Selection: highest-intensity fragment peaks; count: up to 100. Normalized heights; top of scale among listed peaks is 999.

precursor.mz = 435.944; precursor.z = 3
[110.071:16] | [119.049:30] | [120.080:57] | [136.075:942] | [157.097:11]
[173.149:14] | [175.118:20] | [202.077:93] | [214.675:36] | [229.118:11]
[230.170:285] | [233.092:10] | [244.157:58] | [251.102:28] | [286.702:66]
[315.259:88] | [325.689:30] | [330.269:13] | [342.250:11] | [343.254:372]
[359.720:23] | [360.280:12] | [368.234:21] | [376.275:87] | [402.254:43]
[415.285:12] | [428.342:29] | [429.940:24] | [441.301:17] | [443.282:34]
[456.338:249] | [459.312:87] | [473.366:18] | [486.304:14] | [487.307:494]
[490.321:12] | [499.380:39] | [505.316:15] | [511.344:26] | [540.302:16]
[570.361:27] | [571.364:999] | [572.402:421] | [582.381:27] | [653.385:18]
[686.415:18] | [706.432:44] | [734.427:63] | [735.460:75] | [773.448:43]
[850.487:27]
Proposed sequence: [TMT6plex]-LIDYLT[Dehydrated]K[TMT6plex]
Reliability: 0.90
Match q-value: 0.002; Precursor neutral mass: 1304.810 Da; Residues whose order the peaks leave open: none
Fragment matches: 136.075 -> imm(Y), 229.118 -> int. ID, 230.170 -> intact tag, 286.702 -> y3++, 315.259 -> a1, 343.254 -> b1, 359.720 -> y4-NH3++, 368.234 -> y4++, 376.275 -> y1, 428.342 -> a2, 429.940 -> precursor-H2O+++, 441.301 -> y2-H2O, 456.338 -> b2, 459.312 -> y2, 571.364 -> b3, 572.402 -> y3, 706.432 -> a4, 734.427 -> b4, 735.460 -> y4, 850.487 -> y5

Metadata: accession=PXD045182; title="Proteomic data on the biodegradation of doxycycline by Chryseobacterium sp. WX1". The origin of the sample is Chryseobacterium sp. P567. Experimental condition: strain: WX1; material: cells; time: 24 h; medium: doxycycline degradation medium. The protease used was trypsin. The instrument in this experiment was Orbitrap Exploris 480; ions were fragmented by HCD.